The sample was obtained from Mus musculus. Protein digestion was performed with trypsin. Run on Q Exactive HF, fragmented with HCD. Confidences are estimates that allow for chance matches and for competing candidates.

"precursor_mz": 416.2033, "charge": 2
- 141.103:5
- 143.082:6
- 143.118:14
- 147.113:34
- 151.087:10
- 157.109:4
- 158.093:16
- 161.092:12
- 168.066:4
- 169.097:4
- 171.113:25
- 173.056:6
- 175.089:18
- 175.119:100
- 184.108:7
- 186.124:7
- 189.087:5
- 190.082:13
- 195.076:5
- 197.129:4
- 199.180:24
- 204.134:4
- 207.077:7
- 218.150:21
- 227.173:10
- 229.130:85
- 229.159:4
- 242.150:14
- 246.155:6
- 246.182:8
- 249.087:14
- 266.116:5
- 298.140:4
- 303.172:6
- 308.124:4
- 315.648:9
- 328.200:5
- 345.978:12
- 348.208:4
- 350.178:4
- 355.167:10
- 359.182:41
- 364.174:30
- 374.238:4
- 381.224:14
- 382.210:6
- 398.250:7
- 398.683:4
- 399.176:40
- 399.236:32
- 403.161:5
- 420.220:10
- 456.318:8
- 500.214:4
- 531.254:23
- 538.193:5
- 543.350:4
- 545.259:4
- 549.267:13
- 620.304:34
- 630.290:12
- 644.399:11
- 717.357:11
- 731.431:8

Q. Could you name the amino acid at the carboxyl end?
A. Lysine [K].

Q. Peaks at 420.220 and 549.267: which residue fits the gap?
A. gap=129.047; residue=glutamate (E); residue mass=129.043

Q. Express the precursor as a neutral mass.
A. First m/z − 1.00728, then × 2: 830.392 Da.

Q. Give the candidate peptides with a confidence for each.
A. NPAEW[+15.9949]AK (90%)

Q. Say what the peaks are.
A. 147.113 (y1), 184.108 (a2), 195.076 (b2-NH3), 218.150 (y2), 266.116 (b3-NH3), 298.140 (internal-PAE), 350.178 (y6-H2O++), 359.182 (y6++), 403.161 (internal-AEW[+15.9949]), 420.220 (y3), 500.214 (internal-PAEW[+15.9949]), 531.254 (y4-H2O), 549.267 (y4), 620.304 (y5), 717.357 (y6)

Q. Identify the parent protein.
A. Serotransferrin (Tf, Q921I1), residues 566 to 572; number of other genes with the same peptide: 1.